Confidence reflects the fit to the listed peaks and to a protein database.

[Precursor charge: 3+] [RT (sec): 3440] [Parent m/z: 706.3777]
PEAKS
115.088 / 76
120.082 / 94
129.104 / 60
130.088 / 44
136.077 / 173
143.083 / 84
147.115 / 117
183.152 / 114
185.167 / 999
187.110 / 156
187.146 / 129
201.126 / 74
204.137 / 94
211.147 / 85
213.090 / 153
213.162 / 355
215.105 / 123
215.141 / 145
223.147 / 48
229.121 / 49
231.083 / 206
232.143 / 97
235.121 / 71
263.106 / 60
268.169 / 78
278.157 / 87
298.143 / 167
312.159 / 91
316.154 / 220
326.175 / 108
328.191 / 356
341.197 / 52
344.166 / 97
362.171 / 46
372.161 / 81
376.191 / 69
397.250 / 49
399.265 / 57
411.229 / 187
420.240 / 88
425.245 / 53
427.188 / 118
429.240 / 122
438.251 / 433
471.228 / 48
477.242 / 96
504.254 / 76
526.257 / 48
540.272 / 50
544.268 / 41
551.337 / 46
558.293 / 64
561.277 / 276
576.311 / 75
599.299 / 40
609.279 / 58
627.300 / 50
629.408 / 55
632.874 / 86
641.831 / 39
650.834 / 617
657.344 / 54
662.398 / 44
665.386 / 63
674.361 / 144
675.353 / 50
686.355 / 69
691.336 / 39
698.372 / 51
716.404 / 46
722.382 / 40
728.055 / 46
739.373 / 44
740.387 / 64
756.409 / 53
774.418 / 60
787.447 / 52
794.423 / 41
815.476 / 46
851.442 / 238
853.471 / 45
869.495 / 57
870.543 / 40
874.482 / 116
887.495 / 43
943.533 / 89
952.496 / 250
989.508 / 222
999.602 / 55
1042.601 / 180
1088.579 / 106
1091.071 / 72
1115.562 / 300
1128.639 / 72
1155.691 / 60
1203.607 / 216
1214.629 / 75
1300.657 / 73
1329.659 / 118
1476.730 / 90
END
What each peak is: y1+ at 147.115; y2+ at 204.137; y3+ at 341.197; y4+ at 438.251; y5+ at 551.337; y6+ at 665.386; y7+ at 794.423; y8+ at 851.442; y9+ at 952.496; y10+ at 1115.562; y11+ at 1214.629; y12+ at 1329.659; y13+ at 1476.730; b2+ at 213.162; b3+ at 328.191; y1-H2O+ at 129.104; y1-NH3+ at 130.088; y2-NH3+ at 187.110; y4-H2O+ at 420.240; a2+ at 185.167; internal DVT-H2O at 298.143; internal DVT at 316.154; internal LFD at 376.191; internal DVTL at 429.240; internal TLFD at 477.242; imm. F at 120.082; imm. Y at 136.077
ID: LVDVTLFDVYTGENLPHGK, probability 95%
Modifications: none
Calculated mass: 2116.0841 Da
Share of listed intensity explained: 43%
Bond coverage: 15 of 18
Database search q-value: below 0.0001
Source protein: Phenylalanine--tRNA ligase beta subunit (pheT, A0AB35FXQ7)
Position in protein: 760-778
Residues whose order the peaks leave open: L1-V2, V4-L6

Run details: Recorded for this sample: material: bacterial cells; medium: meat simulation medium; time: exponential growth phase. The proteins underwent trypsin digestion. Fragmentation was carried out by HCD, with Q Exactive HF-X as the instrument.